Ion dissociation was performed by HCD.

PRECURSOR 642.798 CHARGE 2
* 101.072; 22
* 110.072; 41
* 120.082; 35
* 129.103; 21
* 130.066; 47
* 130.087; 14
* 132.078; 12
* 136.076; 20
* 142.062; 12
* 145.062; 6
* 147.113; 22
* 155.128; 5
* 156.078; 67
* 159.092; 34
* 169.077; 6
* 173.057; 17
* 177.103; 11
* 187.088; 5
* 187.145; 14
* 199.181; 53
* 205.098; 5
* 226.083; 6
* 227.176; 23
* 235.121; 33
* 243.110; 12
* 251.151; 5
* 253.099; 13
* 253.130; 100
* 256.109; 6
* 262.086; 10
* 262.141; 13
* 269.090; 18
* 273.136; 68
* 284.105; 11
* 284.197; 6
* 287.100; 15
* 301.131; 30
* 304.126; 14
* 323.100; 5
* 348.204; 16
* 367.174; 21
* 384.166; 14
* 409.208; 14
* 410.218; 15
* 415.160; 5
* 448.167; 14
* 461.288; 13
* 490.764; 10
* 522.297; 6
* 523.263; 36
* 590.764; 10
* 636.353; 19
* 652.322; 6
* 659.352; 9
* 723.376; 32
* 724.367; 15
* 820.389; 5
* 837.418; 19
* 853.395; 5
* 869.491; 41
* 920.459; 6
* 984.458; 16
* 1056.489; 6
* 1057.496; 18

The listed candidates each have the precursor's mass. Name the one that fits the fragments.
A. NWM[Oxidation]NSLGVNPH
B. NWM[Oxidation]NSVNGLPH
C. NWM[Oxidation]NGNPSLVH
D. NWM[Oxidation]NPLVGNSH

A = NWM[Oxidation]NSLGVNPH. Ion types: b and y; matched: 10 for A, 8 for B, 6 for C and 7 for D.

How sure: 0.99
Peaks accounted for: y2+ 253.13, a2+ 273.14, y1+ 156.08, H immonium 110.07, y5+ 523.26, W immonium 159.09, y2-H2O+ 235.12, y7+ 723.38, b2+ 301.13, y3+ 367.17, y6+ 636.35, y8+ 837.42, y9+ 984.46, b3+ 448.17, b3-CH4SO+ 384.17, b2-NH3+ 284.11, internal M[Oxidation]N 262.09, y9-CH4SO+ 920.46, y8-NH3+ 820.39